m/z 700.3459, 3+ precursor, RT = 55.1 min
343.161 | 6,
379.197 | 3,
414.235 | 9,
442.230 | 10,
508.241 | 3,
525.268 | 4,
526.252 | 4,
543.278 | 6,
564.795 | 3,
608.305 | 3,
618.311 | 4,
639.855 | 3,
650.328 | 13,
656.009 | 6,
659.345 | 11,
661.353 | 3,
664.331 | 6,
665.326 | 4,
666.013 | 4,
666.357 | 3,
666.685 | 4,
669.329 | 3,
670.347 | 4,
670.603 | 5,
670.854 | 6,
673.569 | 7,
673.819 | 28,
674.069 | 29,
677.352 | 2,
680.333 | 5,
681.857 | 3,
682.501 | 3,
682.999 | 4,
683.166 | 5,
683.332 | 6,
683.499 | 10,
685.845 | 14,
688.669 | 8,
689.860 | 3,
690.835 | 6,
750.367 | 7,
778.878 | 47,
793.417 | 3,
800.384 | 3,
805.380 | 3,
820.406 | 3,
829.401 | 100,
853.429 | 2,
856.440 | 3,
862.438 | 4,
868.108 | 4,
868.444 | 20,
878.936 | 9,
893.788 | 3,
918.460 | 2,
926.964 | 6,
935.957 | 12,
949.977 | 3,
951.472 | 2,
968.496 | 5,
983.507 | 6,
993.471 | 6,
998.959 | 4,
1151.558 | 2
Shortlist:
1. LDNVTGEAGTNIGGM[Oxidation]LEHVR (confidence 90%)
Molecular formula: C86H143N27O32S; Calculated mass: 2098.0113 Da; Precursor neutral mass: 2098.016 Da
Fragment matches: b3 = 343.16, a4 = 414.24, b4 = 442.23, b5-H2O = 525.27, b5-NH3 = 526.25, b5 = 543.28, y12^2+ = 650.33, y13^2+ = 685.85, y14^2+ = 750.37, y15^2+ = 778.88, b8 = 800.38, y16^2+ = 829.40, y17^2+ = 878.94, y18^2+ = 935.96, y19^2+ = 993.47

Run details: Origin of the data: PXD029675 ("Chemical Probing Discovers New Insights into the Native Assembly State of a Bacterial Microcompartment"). Sample source (organism): Salmonella enterica subsp. enterica serovar Typhimurium str. LT2. The sample: strain: LT2; treatment: DSSO cross-linker. The digest was prepared with trypsin. The measurements used Orbitrap Fusion Lumos as the mass spectrometer and CID for fragmentation.